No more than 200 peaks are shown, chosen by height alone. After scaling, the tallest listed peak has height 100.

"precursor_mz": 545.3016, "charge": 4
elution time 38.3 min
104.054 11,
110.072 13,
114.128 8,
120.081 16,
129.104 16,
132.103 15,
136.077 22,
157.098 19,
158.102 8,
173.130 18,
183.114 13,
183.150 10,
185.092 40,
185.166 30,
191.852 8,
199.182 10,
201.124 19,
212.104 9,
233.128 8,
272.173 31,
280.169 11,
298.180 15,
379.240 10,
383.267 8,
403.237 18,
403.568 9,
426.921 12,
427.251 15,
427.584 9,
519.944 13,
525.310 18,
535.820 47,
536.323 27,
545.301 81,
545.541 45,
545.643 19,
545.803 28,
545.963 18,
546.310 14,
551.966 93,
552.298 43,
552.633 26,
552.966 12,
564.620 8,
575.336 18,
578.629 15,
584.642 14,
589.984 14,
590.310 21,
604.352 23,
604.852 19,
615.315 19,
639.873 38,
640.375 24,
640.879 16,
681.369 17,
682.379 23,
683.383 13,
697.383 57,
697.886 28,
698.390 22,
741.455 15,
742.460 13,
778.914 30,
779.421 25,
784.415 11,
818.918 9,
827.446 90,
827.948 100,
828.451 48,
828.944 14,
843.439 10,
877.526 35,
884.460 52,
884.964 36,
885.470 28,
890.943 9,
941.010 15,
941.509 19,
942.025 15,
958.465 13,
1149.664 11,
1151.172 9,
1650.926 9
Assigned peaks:
* 110.072 = imm(H)
* 136.077 = imm(Y)
* 157.098 = a(2)
* 173.130 = internal SI-CO
* 183.114 = internal SI-H2O
* 185.092 = b(2)
* 201.124 = internal SI
* 212.104 = internal NP
* 280.169 = b(3)-H2O
* 298.180 = b(3)
* 379.240 = y(6)(2+)
* 403.237 = y(10)(3+)
* 403.568 = y(10)(3+) M+1
* 426.921 = y(11)(3+)
* 525.310 = b(5)
* 535.820 = y(9)(2+)
* 536.323 = y(9)(2+) M+1
* 545.301 = p(4+)
* 551.966 = y(14)(3+)
* 552.298 = y(14)(3+) M+1
* 552.633 = y(14)(3+) M+2
* 552.966 = y(14)(3+) M+3
* 589.984 = y(15)(3+)
* 604.352 = y(10)(2+)
* 604.852 = y(10)(2+) M+1
* 639.873 = y(11)(2+)
* 640.375 = y(11)(2+) M+1
* 640.879 = y(11)(2+) M+2
* 697.383 = y(12)(2+)
* 697.886 = y(12)(2+) M+1
* 698.390 = y(12)(2+) M+2
* 778.914 = y(13)(2+)
* 779.421 = y(13)(2+) M+1
* 818.918 = y(14)-NH3(2+)
* 827.446 = y(14)(2+)
* 827.948 = y(14)(2+) M+1
* 828.451 = y(14)(2+) M+2
* 884.460 = y(15)(2+)
* 884.964 = y(15)(2+) M+1
* 885.470 = y(15)(2+) M+2
* 941.010 = y(16)(2+)
* 941.509 = y(16)(2+) M+1
Suggested sequence: PSIINPYDAHALEEAIRLR (0.99)
Elemental formula: C97H156N28O29 | Error: +8.2 ppm | Explained intensity: 66% | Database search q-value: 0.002 | Protein match: Electron transfer flavoprotein small subunit (DEACI_2541, A0A8S0WZA0)

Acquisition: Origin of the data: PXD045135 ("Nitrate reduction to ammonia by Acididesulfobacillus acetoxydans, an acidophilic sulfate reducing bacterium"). The biological material was derived from Acididesulfobacillus acetoxydans. Experimental condition: strain: DSM 29876; material: cells; medium: anoxic basal medium with glycerol and yeast extract; time: mid-exponential phase; treatment: nitrate as electron acceptor (20 mM nitrate). Peptides were produced with trypsin as the protease. Spectra were recorded on Orbitrap Exploris 480 using HCD fragmentation.